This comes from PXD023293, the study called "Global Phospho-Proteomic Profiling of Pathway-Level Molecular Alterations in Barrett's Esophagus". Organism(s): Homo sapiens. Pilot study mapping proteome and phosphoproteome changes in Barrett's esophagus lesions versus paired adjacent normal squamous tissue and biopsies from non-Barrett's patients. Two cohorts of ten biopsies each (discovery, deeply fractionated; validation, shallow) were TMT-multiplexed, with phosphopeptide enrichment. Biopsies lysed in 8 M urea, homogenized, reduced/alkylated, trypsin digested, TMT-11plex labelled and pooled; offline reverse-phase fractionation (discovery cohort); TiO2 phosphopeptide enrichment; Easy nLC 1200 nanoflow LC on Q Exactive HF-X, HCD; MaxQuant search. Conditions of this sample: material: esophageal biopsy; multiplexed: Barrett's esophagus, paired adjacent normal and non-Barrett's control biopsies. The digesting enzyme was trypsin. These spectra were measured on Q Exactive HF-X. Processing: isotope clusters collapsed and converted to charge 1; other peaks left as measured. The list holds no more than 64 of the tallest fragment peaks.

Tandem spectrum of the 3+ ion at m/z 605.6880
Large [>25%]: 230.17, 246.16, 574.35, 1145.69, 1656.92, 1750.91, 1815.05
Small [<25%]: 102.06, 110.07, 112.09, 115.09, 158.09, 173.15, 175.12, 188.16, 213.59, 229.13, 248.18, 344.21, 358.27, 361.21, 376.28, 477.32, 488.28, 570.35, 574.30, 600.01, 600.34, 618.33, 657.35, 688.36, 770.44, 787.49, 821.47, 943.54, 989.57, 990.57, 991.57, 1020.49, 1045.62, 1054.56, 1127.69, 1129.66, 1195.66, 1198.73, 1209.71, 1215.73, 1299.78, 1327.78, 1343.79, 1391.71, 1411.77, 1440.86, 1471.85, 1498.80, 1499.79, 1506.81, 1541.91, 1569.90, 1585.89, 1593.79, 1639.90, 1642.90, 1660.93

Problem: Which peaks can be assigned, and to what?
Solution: 175.12 [y1]; 246.16 [y2]; 488.28 [y4]; 688.36 [y6]; 1045.62 [y7]; 1215.73 [y9]; 1343.79 [y10]; 1471.85 [y11]; 344.21 [b1]; 600.34 [b3]; 657.35 [b4]; 770.44 [b5]; 1127.69 [b6]; 1198.73 [b7]; 1327.78 [b8]; 1440.86 [b9]; 1569.90 [b10]; 158.09 [y1-NH3]; 229.13 [y2-NH3]; 1299.78 [a8]; 1541.91 [a10]; 600.01 [p-NH3³⁺]; 1815.05 [p]; 102.06 [imm. E]; 112.09 [imm. R-NH3]; 230.17 [tag ion]

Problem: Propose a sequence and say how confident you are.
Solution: {"[TMT6plex]-NQQGIK[TMT6plex]AEIEAR": "very strong"}

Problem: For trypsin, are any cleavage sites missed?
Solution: Cleavage was missed after K6, for a total of 1.

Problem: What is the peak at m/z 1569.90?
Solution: m/z 1569.90 is due to b10, that is, the first 10 residues (NQQGIKAEIE), charge 1+.

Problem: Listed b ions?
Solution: b1, b3, b4, b5, b6, b7, b8, b9 and b10.

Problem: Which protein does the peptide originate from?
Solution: Spectrin beta chain, non-erythrocytic 2 (SPTBN2, O15020), residues 1948 to 1959.